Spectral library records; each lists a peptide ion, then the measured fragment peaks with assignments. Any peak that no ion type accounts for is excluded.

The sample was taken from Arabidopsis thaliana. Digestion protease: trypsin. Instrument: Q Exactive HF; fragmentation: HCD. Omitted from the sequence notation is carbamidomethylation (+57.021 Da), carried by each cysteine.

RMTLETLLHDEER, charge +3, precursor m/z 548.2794
102.056 7 imm(E)
110.072 52 imm(H)
158.093 3 y1-NH3
175.119 35 y1
187.144 4 internal TL-CO
215.139 3 internal TL
253.093 4 internal HD
304.162 31 y2
316.161 3 b5²⁺
343.149 84 y5²⁺
366.690 8 b6²⁺
382.136 3 internal HDE
389.198 3 b3
399.690 22 y6²⁺
414.228 3 b7-H2O²⁺
433.204 27 y3
456.233 3 y7²⁺
502.282 14 b4
506.760 4 y8²⁺
542.280 4 precursor-H2O³⁺
542.602 6 precursor-NH3³⁺
605.823 8 b10²⁺
631.321 29 b5
670.343 4 b11²⁺
685.290 100 y5
704.373 3 a6
714.357 20 b6-H2O
732.373 54 b6
743.870 3 y12²⁺
798.374 42 y6
845.455 54 b7
911.456 8 y7
930.542 19 a8
958.542 35 b8
Assignment confidence: 99%

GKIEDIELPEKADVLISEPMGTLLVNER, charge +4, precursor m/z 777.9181
102.055 22 imm(E)
175.120 20 y1
186.123 8 b2
199.181 11 internal LI-CO
201.105 30 internal PM-CO
201.124 7 internal IS
215.139 7 internal TL
227.176 7 internal LI
229.100 27 internal PM
286.138 8 internal ADV
330.166 8 internal ISE
418.203 33 y3
517.273 96 y4
556.298 29 y10-H2O²⁺
565.305 96 y10²⁺
617.669 7 b17³⁺
630.356 100 y5
640.328 11 internal PEKADV
656.358 9 b6
743.442 41 y6
769.408 34 b14²⁺
785.401 21 b7
825.953 67 b15²⁺
844.488 24 y7
882.492 26 b16²⁺
898.488 64 b8
901.512 74 y8
916.994 11 b17-H2O²⁺
926.013 9 b17²⁺
990.532 28 b18²⁺
1032.551 26 y9
1111.598 19 y10-H2O
1129.603 81 y10
Assignment confidence: 99%